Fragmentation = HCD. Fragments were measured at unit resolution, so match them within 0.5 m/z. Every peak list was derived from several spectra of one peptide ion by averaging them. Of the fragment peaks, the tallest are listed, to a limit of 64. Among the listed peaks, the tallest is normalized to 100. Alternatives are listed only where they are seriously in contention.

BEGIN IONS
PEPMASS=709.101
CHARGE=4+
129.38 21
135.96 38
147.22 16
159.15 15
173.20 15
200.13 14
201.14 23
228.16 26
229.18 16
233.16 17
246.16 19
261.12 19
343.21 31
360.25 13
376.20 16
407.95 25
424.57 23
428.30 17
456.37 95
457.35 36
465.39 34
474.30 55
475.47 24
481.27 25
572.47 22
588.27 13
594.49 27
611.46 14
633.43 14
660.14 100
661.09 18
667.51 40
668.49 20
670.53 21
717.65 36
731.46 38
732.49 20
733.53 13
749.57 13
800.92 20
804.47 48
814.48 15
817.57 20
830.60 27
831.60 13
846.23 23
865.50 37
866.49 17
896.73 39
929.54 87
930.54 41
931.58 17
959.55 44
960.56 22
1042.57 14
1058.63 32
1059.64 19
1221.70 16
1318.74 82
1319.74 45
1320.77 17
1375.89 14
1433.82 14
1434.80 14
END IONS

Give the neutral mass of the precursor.
2832.375 Da, the result of (m/z minus 1.00728) times 4.

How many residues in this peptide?
Its length is 25 residues.

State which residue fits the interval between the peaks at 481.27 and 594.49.
The interval measures 113.22 and matches leucine or isoleucine (L/I), residue mass 113.08.

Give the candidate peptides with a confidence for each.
{"ARDLPNM(+15.99)DITGSLDPYVEVHLGNYK": 0.99}

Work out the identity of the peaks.
660.14  y11++
456.37  b4+
929.54  b8+
1318.74  y11+
804.47  b22+++
1319.74  y11+ 13C
959.55  y8+
930.54  b8+ 13C
667.51  b6+
896.73  y16++
731.46  y6+
135.96  imm. Y
717.65  y12++
457.35  b4+ 13C
465.39  b8++
1058.63  y9+
343.21  b3+
594.49  y5+
830.60  y7+
228.16  b2+
407.95  b7++
481.27  y4+
846.23  y15++
960.56  y8+ 13C
572.47  b10++
817.57  y14++
732.49  y6+ 13C
668.49  b6+ 13C
1059.64  y9+ 13C
428.30  a4+
147.22  y1+
1221.70  y10+
814.48  b7+
1042.57  b9+
1433.82  y12+
200.13  a2+
611.46  y10++
1434.80  y12+ 13C
749.57  b14-H2O++
831.60  y7+ 13C

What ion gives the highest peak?
Identity of m/z 660.14: y11++ - the last 11 residues (PYVEVHLGNYK), charge 2+.

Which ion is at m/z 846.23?
The peak at m/z 846.23 comes from y15++, that is, the last 15 residues (GSLDPYVEVHLGNYK), charge 2+.

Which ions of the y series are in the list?
y1, y4, y5, y6, y7, y8, y9, y10, y11, y12, y14, y15 and y16.

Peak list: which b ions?
b2, b3, b4, b6, b7, b8, b9, b10 and b22.